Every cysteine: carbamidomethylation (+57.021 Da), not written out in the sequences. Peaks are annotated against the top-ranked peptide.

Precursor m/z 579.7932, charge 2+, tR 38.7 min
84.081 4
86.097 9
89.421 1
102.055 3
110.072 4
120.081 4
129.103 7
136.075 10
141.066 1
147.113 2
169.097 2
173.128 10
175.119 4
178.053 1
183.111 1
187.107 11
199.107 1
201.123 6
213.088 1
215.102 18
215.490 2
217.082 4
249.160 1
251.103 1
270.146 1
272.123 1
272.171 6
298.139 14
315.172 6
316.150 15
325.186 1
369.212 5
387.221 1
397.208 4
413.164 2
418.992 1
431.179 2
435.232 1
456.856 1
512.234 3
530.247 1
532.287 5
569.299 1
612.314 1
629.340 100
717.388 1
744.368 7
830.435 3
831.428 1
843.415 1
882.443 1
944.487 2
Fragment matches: 175.12: y1; 272.17: y2; 435.23: y3; 532.29: y4; 629.34: y5; 315.17: y5++; 744.37: y6; 944.49: y8; 215.10: b2; 316.15: b3; 530.25: b5; 612.31: y5-NH3; 298.14: b3-H2O; 397.21: b4-H2O; 512.23: b5-H2O; 187.11: a2; 173.13: int(TV-CO); 183.11: int(TV-H2O); 201.12: int(TV); 213.09: int(DP); 217.08: int(DT); 431.18: int(DTVD); 136.08: immonium Y
Match: VDTVDPPYPR, confident
Modified residues: none; Precursor mass error: +0.1 ppm; Matched intensity: 78%; Bonds covered: 8 of 9; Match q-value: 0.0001; From protein: Vitronectin (VTN, P04004); Residues: 454-463; Neutral mass: 1157.572 Da; Residues the ladder does not order: V1-D2

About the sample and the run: The sample analysed here came from Homo sapiens. Enzyme: trypsin. Note that the instrument was Q Exactive HF.